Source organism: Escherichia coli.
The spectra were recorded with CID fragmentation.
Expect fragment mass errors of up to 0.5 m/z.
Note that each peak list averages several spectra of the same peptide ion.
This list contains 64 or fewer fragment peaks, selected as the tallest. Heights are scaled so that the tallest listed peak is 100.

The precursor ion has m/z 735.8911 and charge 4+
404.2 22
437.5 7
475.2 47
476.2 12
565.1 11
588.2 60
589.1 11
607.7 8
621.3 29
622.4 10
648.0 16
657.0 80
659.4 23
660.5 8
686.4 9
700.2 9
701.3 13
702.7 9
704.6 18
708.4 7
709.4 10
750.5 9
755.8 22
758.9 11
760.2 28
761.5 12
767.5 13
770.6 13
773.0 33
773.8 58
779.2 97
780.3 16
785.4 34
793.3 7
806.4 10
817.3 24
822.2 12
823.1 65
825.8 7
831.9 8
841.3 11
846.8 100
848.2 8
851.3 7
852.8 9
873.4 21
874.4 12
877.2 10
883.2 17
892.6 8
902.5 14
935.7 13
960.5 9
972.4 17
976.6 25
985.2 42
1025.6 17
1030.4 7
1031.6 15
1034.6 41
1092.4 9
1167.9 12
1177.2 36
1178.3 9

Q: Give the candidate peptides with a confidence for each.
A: FETERPSLPAIALNTDNVVLTAIANDR
How sure: very strong
Other contenders: none

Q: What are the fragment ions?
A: {"b12++": 657.0, "y5": 588.2, "y4": 475.2, "b18++": 985.2, "b19++": 1034.6, "b22++": 1177.2, "b11++": 621.3, "b6 or y7": 760.2, "y6": 659.4, "y3": 404.2, "y8": 873.4, "b19-H2O++": 1025.6, "y9": 972.4, "y13++": 701.3, "b14++": 770.6, "b17++": 935.7, "y4 M+1": 476.2, "y8 M+1": 874.4, "y5 M+1": 589.1, "b8": 960.5, "y6 M+1": 660.5, "y8++": 437.5}

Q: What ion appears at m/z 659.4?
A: m/z 659.4 is identified as y6, representing the last 6 residues (AIANDR), charge 1+.